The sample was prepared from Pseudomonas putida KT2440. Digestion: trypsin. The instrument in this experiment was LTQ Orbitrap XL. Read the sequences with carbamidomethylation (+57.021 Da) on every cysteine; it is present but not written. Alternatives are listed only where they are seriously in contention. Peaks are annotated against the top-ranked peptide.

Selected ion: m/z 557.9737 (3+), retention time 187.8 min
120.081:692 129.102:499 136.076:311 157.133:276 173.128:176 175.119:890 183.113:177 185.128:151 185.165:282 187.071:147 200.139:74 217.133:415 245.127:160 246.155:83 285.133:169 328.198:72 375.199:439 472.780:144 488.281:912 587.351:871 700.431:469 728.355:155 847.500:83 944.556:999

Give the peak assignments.
175.119  y1
375.199  y3
488.281  y4
587.351  y5
700.431  y6
847.500  y7
944.556  y8
472.780  y8 2+
185.128  b2
728.355  b8
157.133  a2
187.071  GE internal
217.133  PF-CO internal
245.127  PF internal
120.081  immonium F

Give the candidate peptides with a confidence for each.
LAGEGQTAPFLVLAER
Certainty: fairly confident
Other candidates: LASEGQAAPFLVLAER, doubtful

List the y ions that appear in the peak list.
y1, y3, y4, y5, y6, y7 and y8.

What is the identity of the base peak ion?
The m/z 944.556 peak is y8, meaning the last 8 residues (PFLVLAER), charge 1+.

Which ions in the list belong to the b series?
b2 and b8.